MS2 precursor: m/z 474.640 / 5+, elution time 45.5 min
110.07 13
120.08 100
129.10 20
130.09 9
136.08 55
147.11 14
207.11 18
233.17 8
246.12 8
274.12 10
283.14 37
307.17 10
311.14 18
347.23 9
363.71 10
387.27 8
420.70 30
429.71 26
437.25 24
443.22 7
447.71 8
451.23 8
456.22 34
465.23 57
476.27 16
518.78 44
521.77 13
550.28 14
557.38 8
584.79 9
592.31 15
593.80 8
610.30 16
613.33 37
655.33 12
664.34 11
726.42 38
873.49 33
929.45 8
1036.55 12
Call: KSQEHFTALGSFYFLHESLK
How sure: good
Modified residues: none | Chemical formula: C111H161N27O31 | Share of listed intensity explained: 90% | Bonds covered: 13 of 19 | Protein: Inositol polyphosphate-5-phosphatase A (INPP5A, Q14642) | Measured neutral mass: 2368.164 Da | Order taken from the database: K1-H5, F6-T7, S18-L19
Annotated peaks: 147.11 [y1], 347.23 [y3], 476.27 [y4], 613.33 [y5], 307.17 [y5^2], 726.42 [y6], 363.71 [y6^2], 873.49 [y7], 437.25 [y7^2], 1036.55 [y8], 518.78 [y8^2], 592.31 [y9^2], 664.34 [y11^2], 610.30 [b5], 429.71 [b7^2], 929.45 [b8], 465.23 [b8^2], 521.77 [b9^2], 550.28 [b10^2], 593.80 [b11^2], 129.10 [y1-H2O], 130.09 [y1-NH3], 655.33 [y11-H2O^2], 420.70 [b7-H2O^2], 456.22 [b8-H2O^2], 584.79 [b11-H2O^2], 283.14 [int FY-CO], 311.14 [int FY], 110.07 [imm. H], 120.08 [imm. F], 136.08 [imm. Y]

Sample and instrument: The sample derives from Homo sapiens. Fragmentation | HCD.